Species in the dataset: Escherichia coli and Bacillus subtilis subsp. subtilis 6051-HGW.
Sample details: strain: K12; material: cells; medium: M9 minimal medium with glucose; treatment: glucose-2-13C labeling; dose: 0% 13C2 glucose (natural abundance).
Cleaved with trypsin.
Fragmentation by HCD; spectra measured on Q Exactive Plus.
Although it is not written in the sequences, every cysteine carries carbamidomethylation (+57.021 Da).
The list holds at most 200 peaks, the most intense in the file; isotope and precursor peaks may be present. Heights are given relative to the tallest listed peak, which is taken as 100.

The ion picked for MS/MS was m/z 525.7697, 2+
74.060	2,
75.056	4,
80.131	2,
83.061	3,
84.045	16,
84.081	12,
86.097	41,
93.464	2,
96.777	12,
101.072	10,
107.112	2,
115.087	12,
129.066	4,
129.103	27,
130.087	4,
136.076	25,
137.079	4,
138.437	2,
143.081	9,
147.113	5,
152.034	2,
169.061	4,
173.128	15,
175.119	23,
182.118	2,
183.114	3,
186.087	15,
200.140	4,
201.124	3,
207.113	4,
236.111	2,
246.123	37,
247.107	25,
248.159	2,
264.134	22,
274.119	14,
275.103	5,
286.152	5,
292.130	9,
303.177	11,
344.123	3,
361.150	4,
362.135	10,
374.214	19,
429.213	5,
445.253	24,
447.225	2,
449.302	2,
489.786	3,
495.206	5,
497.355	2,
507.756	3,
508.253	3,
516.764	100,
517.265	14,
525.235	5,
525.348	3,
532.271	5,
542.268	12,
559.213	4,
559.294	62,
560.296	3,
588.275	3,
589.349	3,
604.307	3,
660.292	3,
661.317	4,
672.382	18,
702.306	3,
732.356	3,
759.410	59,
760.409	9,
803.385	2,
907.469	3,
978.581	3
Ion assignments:
mz,ion
175.119,y1
303.177,y2
374.214,y3
445.253,y4
559.294,y5
672.382,y6
759.410,y7
292.130,b2
286.152,y2-NH3
542.268,y5-NH3
274.119,b2-H2O
275.103,b2-NH3
361.150,b3-H2O
362.135,b3-NH3
588.275,b5-H2O
660.292,b6-NH3
101.072,a1
264.134,a2
516.764,prec-H2O++
115.087,internal AA-CO
143.081,internal AA
173.128,internal SL-CO
183.114,internal SL-H2O
186.087,internal NA
201.124,internal SL
84.045,Imm-Q-NH3
86.097,Imm-L/I
136.076,Imm-Y
137.079,Imm-Y isotope
517.265,prec-H2O++ isotope
560.296,y5 isotope
760.409,y7 isotope
Proposed sequence: QYSLNAAQR
ID confidence: 99%
Molecular formula: C44H71N15O15
Calculated mass: 1049.5254 Da
Error: -0.5 ppm
Intensity explained: 72%
Bonds covered: 7 of 8
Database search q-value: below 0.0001
Species: Escherichia coli
Precursor neutral mass: 1049.525 Da
Apparently also in the isolation window: REEESAAAAEVEER, 3+, precursor 525.91. Ions: y4 532.271, y5 661.317, b6 702.306, y6 732.356, y7 803.385